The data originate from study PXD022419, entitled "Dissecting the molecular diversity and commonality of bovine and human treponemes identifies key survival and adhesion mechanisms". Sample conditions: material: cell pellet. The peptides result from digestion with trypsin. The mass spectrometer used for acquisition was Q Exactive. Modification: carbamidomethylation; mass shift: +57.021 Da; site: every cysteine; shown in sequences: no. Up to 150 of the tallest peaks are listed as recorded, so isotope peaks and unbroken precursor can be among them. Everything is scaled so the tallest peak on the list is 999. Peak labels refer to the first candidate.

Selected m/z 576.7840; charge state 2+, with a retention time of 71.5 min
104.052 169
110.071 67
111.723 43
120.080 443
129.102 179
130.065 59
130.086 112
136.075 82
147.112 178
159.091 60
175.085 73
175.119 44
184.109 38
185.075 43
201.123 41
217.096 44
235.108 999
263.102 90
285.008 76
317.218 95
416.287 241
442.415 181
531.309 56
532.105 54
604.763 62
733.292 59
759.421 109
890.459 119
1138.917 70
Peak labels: y1 (147.112), y3 (317.218), y4 (416.287), y5 (531.309), y7 (759.421), y8 (890.459), b2 (263.102), y1-H2O (129.102), y1-NH3 (130.086), a2 (235.108), imm(M) (104.052), imm(F) (120.080)
Best match: DFMDLDVGLK
Certainty: almost certain, 99%
Competing matches: none
Formula: C51H81N11O17S
Calculated monoisotopic mass: 1151.5533 Da
Precursor error: +0.2 ppm
Bond coverage: 6 of 9
From protein: Major surface protein (HMPREF9195_00983, A0AA87NTL4)